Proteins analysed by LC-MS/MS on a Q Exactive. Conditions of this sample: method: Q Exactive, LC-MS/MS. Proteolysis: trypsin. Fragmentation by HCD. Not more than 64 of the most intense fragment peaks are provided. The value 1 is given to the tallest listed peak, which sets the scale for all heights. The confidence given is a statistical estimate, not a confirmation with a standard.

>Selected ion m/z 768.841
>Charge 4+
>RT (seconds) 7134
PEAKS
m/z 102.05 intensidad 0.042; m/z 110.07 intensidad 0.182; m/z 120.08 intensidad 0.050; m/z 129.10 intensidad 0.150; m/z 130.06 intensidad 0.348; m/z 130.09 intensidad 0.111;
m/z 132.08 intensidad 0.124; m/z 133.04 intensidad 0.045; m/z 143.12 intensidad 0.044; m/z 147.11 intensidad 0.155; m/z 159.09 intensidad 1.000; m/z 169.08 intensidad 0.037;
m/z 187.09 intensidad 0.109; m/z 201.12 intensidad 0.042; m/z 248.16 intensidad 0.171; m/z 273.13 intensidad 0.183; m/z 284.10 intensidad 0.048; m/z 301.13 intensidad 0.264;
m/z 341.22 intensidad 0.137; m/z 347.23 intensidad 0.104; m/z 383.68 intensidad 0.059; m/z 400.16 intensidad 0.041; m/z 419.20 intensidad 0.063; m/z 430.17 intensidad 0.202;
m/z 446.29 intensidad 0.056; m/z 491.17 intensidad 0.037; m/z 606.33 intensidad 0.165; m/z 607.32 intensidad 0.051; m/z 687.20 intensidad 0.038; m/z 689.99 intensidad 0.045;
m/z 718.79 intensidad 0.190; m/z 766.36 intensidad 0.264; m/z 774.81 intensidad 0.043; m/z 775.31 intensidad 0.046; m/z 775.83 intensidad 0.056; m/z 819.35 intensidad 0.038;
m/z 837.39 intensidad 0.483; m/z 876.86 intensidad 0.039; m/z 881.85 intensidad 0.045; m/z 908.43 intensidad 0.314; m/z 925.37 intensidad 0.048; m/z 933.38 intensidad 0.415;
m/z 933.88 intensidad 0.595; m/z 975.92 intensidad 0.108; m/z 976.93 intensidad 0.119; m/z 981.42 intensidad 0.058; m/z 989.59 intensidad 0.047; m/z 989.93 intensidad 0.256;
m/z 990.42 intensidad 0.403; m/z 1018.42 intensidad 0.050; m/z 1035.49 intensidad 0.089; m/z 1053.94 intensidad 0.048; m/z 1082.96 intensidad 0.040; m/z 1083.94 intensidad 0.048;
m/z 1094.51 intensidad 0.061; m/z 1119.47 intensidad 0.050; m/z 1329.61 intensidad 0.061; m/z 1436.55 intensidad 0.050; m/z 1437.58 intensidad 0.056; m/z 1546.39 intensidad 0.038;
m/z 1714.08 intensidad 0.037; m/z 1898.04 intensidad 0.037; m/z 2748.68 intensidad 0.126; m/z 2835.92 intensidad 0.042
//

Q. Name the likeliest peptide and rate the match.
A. NWEPQFNHHEQSSEDIWAAC(cam)C(cam)VVTK, probability 0.99

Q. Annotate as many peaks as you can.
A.
102.05 → Imm-E
110.07 → Imm-H
120.08 → Imm-F
129.10 → y(1)-H2O
130.09 → y(1)-NH3
133.04 → Imm-C(cam)
147.11 → y(1)
159.09 → Imm-W
201.12 → VT internal
248.16 → y(2)
273.13 → a(2)
284.10 → b(2)-NH3
301.13 → b(2)
347.23 → y(3)
383.68 → y(6) 2+
419.20 → y(7) 2+
430.17 → b(3)
446.29 → y(4)
491.17 → AC(cam)C(cam)V internal
606.33 → y(5)
766.36 → y(6)
837.39 → y(7)
908.43 → y(8)
933.38 → b(15) 2+
933.88 → b(15) 2+ isotope
981.42 → b(16)-NH3 2+
989.93 → b(16) 2+
990.42 → b(16) 2+ isotope
1082.96 → b(17) 2+
1094.51 → y(9)

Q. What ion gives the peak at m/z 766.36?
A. The signal at m/z 766.36 is annotated y(6): the last 6 residues (CCVVTK), charge 1+.